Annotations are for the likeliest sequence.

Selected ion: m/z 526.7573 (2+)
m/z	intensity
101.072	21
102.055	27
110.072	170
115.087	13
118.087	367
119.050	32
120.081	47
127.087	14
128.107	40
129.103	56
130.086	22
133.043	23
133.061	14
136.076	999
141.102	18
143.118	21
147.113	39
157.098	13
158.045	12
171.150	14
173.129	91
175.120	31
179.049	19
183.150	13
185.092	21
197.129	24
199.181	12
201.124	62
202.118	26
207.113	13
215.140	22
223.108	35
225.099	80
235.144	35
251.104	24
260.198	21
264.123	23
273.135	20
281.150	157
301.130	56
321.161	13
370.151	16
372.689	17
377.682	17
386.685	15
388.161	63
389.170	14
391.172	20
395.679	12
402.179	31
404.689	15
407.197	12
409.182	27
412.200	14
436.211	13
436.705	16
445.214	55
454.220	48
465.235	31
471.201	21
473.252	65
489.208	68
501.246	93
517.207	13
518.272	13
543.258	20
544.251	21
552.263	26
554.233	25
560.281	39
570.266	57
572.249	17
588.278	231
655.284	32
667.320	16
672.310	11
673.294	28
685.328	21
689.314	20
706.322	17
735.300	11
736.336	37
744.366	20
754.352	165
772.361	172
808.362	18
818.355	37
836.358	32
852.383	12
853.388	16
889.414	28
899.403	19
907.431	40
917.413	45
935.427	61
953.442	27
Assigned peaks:
m/z 118.09: y1 +V
m/z 281.15: y2 +Y
m/z 465.24: y4 +PS
m/z 552.26: y5 +S
m/z 852.38: y7 +YH
m/z 953.44: y8 +T
m/z 201.12: b2 +VT
m/z 501.25: b4 +YH
m/z 588.28: b5 +S
m/z 685.33: b6 +P
m/z 772.36: b7 +S
m/z 386.69: b7 2+
m/z 935.43: b8 +Y
m/z 570.27: b5-H2O
m/z 667.32: b6-H2O
m/z 754.35: b7-H2O
m/z 377.68: b7-H2O 2+
m/z 917.41: b8-H2O
m/z 173.13: a2
m/z 473.25: a4
m/z 560.28: a5
m/z 744.37: a7
m/z 907.43: a8
m/z 157.10: int. SP-CO
m/z 185.09: int. SP
m/z 223.11: int. SY-CO
m/z 225.10: int. HS
m/z 251.10: int. SY
m/z 273.14: int. YH-CO
m/z 301.13: int. YH
m/z 370.15: int. YHS-H2O
m/z 388.16: int. YHS
m/z 402.18: int. TYH
m/z 409.18: int. HSPS
m/z 489.21: int. TYHS
m/z 110.07: Imm-H
m/z 136.08: Imm-Y
Best hit: VTYHSPSYV (99%)
Modifications: none
Calculated monoisotopic mass: 1051.4975 Da
Precursor error: +2.5 ppm
Backbone bonds with an ion: 7 of 8
Specificity: one end was not made by the enzyme

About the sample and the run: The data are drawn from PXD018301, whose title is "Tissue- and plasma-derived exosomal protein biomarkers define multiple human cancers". Organisms in this study: Homo sapiens and Mus musculus. Exosomes from conditioned media were isolated by sequential centrifugation and 100,000 xg ultracentrifugation; proteins were reduced, alkylated, and digested with LysC/trypsin, desalted on C18, and analysed by nano-LC-MS/MS on Q Exactive instruments. Sample conditions: strain: AsPC-1 (pancreatic cancer cell line); material: exosomes from cell culture supernatant; extract: sequential ultracentrifugation, tryptic digest. Proteins were digested with trypsin. Fragmented by HCD.